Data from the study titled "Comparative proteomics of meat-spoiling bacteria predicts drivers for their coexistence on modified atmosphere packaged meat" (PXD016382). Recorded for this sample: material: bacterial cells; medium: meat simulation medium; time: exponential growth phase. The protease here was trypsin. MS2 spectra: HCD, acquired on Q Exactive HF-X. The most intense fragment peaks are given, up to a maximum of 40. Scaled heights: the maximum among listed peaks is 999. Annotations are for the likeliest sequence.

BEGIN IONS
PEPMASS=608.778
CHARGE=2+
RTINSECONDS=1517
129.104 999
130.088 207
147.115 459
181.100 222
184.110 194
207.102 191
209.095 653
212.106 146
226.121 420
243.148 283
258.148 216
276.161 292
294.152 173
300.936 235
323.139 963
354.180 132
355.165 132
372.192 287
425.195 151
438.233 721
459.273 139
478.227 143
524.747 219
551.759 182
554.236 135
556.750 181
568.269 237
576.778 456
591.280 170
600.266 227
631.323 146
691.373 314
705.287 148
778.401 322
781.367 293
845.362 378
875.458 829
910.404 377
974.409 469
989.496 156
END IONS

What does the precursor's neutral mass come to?
By the relation M = (m/z − 1.00728) × 2, M is 1215.541 Da.

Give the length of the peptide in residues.
Residue count: 9.

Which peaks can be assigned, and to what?
129.104 is y1-18, 974.409 is y7, 147.115 is y1, 576.778 is precursor-64^2, 226.121 is b2-17, 845.362 is y6, 910.404 is y7-64, 781.367 is y6-64, 372.192 is b3, 243.148 is b2, 600.266 is precursor-17^2, 130.088 is y1-17, 551.759 is y8^2, 294.152 is y2, 425.195 is y3, 554.236 is y4, 354.180 is b3-18, 355.165 is b3-17

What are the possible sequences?
NKEYQEMM(ox)K 95%; NKEYQEM(ox)MK 5%

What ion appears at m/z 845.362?
The peak at m/z 845.362 belongs to y6, i.e. the last 6 residues (YQEMMK), charge 1+.

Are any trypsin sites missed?
1 missed, following K2.

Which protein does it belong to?
Extracellular electron transfer flavoprotein PplA (pplA, A0AAW9K6Z1, Carnobacterium maltaromaticum), residues 234 to 242.